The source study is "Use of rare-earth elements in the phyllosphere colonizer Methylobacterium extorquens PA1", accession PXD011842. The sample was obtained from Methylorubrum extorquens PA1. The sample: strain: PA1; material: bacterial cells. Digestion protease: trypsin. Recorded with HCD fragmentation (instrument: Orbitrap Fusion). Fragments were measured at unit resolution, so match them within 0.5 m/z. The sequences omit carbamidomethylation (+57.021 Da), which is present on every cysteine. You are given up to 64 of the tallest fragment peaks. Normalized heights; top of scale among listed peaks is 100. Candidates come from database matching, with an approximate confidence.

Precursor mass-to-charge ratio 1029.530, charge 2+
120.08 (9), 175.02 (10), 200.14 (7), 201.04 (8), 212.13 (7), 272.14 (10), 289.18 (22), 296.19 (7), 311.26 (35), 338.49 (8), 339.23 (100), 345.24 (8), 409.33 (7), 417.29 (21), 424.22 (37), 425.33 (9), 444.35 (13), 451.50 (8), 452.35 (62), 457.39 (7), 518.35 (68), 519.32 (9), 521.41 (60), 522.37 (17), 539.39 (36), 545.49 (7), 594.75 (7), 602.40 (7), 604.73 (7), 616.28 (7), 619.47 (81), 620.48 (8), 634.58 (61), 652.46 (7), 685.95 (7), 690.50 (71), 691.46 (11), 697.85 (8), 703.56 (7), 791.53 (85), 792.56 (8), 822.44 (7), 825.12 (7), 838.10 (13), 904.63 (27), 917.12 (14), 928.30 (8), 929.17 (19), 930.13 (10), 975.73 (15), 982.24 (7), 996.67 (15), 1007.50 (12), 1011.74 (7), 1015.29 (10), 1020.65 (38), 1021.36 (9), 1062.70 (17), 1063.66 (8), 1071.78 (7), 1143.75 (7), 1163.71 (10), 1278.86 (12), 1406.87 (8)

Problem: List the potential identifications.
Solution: (pyro)-QNLLSLQDTSALTATTQNR
Confidence: near certain, 99%

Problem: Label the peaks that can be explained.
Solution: y2 289.18, a3 311.26, b3 339.23, y3 417.29, b4 452.35, y4 518.35, y4+i 519.32, b5-H2O 521.41, b5 539.39, y5-NH3 602.40, y5 619.47, y5+i 620.48, b6 652.46, y6 690.50, y6+i 691.46, y7 791.53, y7+i 792.56, y8 904.63, y17(2+) 917.12, y9 975.73, b9 996.67, parent-H2O(2+) 1020.65, y10 1062.70, y10+i 1063.66, y11 1163.71, y12 1278.86, y13 1406.87

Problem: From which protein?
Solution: Flagellin (BK022_22730, A0A1S1P4T3), residues 13 to 31; the same sequence is also encoded elsewhere (other genes: 3).

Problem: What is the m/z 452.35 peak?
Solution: The peak at m/z 452.35 is assigned to b4, which represents the first 4 residues (QNLL), charge 1+.

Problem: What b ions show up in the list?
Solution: b3, b4, b5, b6 and b9.